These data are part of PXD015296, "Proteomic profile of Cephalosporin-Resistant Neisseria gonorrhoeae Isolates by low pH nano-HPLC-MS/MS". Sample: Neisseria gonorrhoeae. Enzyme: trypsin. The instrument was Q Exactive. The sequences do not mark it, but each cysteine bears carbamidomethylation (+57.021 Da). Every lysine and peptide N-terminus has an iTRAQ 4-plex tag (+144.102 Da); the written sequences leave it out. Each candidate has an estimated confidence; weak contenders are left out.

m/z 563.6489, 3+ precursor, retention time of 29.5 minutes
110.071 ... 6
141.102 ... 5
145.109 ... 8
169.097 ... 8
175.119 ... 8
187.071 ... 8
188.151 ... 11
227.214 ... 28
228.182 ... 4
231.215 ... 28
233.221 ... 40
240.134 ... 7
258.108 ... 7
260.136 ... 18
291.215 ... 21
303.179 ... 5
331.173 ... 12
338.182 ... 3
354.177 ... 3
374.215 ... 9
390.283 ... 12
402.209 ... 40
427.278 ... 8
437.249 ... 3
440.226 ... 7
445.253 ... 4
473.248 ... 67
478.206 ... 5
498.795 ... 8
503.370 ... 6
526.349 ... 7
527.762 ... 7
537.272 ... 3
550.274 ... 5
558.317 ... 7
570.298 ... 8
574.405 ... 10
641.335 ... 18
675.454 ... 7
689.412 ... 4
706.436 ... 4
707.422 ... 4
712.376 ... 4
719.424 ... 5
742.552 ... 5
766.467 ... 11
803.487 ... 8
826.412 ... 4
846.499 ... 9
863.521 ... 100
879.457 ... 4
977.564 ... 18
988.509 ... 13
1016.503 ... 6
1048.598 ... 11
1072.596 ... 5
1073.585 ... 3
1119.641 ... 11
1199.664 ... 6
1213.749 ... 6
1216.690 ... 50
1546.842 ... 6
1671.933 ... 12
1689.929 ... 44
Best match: DAAAPAANPGKVYR [confident]
Elemental formula: C69[13C]6H121N21[15N]2O21; Precursor error: -0.0 ppm; Intensity explained: 57%; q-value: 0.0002
What each peak is:
mz,ion
141.10,int AP-CO
145.11,tag ion
169.10,int AP
175.12,y1
240.13,int AAP
260.14,b1
303.18,a2
331.17,b2
338.18,y2
354.18,int PAAN
374.22,a3
402.21,b3
427.28,int PGK
437.25,y3
445.25,a4
473.25,b4
526.35,int PGKV
570.30,b5
641.34,b6
689.41,int PGKVY
712.38,b7
766.47,y5
826.41,b8
846.50,y6-NH3
863.52,y6
977.56,y7
1048.60,y8
1119.64,y9
1199.66,y10-NH3
1216.69,y10